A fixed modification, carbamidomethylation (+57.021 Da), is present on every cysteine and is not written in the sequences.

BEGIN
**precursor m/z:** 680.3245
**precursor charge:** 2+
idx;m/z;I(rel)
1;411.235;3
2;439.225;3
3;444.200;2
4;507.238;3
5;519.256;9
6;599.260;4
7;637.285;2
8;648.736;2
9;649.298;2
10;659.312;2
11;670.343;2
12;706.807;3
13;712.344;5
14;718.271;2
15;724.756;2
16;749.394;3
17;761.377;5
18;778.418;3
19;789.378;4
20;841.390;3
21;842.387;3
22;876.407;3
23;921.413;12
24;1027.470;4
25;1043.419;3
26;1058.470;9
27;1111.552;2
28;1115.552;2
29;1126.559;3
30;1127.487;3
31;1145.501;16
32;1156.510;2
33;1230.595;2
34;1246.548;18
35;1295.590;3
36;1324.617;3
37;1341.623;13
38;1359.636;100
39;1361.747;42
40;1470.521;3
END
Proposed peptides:
1. LTSHCLEWEGK 99%
Modified residues: only the fixed ones
Matched intensity: 64%
Backbone bonds with an ion: 9 of 10
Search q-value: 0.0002
Species: Mus musculus
Precursor neutral mass: 1358.634 Da
Residues the ladder does not order: G10-K11
Interpreted peaks: 519.256 (y4), 761.377 (y6), 921.413 (y7), 1058.470 (y8), 1145.501 (y9), 1246.548 (y10), 439.225 (b4), 599.260 (b5), 712.344 (b6), 841.390 (b7), 1027.470 (b8), 1156.510 (b9), 1127.487 (y9-H2O), 411.235 (a4), 1359.636 (prec), 842.387 (b7 isotope)

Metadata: Derived from Mus musculus. Conditions of this sample: treatment: proximity-dependent biotinylation of Lima1 interactors; extract: anti-biotin antibody enrichment of biotinylated peptides. Protease for the digest: trypsin. The mass spectrometer used for acquisition was timsTOF Pro. Charge deconvolution was applied to those fragments whose charge was readable.